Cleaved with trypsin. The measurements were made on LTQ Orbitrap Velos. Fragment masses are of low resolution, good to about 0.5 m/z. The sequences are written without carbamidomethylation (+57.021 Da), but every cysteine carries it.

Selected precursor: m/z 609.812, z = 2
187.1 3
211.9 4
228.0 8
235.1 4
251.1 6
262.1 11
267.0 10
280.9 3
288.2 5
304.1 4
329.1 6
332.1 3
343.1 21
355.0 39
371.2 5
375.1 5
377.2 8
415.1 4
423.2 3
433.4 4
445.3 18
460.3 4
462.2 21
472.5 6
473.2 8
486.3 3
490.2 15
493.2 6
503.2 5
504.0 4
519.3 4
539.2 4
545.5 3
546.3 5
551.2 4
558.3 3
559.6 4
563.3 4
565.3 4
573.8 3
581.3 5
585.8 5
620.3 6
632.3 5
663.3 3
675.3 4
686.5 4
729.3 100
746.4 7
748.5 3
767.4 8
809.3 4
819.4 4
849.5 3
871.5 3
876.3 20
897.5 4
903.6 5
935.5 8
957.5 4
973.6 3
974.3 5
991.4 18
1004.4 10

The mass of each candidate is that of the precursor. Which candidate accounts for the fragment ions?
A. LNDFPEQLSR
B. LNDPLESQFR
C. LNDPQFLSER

Candidate A.

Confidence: 0.99
Annotation: {"729.3": "y6", "343.1": "b3", "462.2": "a4", "876.3": "y7", "991.4": "y8", "490.2": "b4", "262.1": "y2", "228.0": "b2", "473.2": "b4-NH3", "632.3": "y5", "503.2": "y4", "957.5": "b8", "486.3": "y4-NH3"}